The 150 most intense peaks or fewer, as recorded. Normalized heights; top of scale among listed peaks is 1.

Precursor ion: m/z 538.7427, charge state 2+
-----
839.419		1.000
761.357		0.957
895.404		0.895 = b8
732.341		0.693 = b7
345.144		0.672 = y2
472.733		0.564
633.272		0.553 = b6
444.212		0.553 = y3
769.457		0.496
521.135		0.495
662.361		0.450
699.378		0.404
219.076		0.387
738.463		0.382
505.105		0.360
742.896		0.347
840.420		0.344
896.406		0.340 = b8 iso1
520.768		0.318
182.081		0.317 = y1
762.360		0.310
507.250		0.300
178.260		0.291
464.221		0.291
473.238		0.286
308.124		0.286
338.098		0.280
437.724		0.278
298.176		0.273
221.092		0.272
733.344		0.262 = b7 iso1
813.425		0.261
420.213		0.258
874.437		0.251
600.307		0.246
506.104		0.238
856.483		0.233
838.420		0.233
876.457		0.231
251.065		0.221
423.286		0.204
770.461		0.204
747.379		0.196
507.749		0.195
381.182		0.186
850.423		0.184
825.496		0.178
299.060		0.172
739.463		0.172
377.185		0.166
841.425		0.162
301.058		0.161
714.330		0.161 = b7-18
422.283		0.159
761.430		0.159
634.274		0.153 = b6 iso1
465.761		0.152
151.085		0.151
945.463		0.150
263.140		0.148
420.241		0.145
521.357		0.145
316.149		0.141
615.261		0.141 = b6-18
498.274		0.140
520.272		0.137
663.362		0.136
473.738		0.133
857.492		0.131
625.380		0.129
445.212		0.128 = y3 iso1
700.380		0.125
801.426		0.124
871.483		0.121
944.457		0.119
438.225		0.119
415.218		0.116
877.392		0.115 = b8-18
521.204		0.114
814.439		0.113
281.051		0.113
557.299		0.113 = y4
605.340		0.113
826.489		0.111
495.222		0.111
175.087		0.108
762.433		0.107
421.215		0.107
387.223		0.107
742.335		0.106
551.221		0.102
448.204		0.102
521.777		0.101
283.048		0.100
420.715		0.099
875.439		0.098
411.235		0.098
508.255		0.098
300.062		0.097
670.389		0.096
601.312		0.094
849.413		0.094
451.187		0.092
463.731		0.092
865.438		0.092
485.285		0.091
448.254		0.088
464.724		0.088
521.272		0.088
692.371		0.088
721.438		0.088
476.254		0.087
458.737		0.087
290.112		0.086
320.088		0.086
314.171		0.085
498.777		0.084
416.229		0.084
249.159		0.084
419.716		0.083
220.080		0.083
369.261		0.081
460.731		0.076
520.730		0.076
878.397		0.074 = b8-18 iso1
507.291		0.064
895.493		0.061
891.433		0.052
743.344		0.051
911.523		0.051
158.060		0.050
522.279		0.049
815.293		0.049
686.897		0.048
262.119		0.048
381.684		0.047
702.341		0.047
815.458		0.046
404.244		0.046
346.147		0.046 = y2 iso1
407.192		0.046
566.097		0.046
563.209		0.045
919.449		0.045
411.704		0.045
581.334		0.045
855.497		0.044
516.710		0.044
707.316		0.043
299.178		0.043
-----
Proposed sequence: ESDSTIVYY
Confidence: very strong
Alternatives: none
PTMs: none
Molecular formula: C48H69N9O19
Source protein: tRNA-splicing endonuclease subunit Sen15 (TSEN15, Q8WW01)
Precursor neutral mass: 1075.471 Da
Further peaks fit a co-eluting peptide: SLDVGGPLRY (2+, m/z 538.79): b3 = 316.15, b4 = 415.22, y5 = 605.34, y6 = 662.36, y7 = 761.43, y8 = 876.46

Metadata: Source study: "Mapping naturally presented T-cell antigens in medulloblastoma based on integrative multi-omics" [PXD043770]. The sample originates from Homo sapiens. Proteolytic digestion was not part of the sample preparation. The measurements used Orbitrap Fusion Lumos as the mass spectrometer and CID for fragmentation.